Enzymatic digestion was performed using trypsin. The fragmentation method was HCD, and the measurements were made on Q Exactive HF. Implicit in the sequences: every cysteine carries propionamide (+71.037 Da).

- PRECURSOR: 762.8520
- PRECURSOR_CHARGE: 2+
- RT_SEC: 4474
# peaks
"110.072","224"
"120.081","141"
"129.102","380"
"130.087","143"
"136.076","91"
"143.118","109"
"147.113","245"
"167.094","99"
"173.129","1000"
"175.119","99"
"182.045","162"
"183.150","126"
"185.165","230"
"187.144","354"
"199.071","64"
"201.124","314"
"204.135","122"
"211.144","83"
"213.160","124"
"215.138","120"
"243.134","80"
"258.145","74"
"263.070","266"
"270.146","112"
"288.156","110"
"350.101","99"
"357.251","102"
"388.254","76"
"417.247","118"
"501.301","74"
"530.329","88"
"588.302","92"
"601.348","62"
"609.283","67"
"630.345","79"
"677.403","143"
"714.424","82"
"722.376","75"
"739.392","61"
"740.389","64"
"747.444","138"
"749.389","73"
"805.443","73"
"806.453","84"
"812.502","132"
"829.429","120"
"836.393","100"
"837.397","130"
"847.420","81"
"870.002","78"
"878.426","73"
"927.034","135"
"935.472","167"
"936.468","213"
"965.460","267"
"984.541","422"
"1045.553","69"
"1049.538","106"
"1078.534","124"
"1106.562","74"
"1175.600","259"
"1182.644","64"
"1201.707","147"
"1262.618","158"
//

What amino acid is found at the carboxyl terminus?
Lysine [K].

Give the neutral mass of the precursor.
By the relation M = (m/z − 1.00728) × 2, M is 1523.689 Da.

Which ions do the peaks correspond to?
y1-H2O at 129.102; y9 at 965.460; b2 at 263.070; y11 at 1175.600; y1 at 147.113; y12 at 1262.618; y1-NH3 at 130.087; y10 at 1078.534; y2 at 204.135; b3 at 350.101; y11++ at 588.302; y4 at 388.254; y8 at 878.426; y7 at 749.389; b2-CH4SO at 199.071

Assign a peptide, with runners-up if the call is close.
DM[Oxidation]SPLSETEMALGK [99%]

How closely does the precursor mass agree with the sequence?
Theory gives m/z 762.8496; the error is then +3.1 ppm.

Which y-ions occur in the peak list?
y1, y2, y4, y7, y8, y9, y10, y11 and y12.

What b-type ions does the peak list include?
b2 and b3.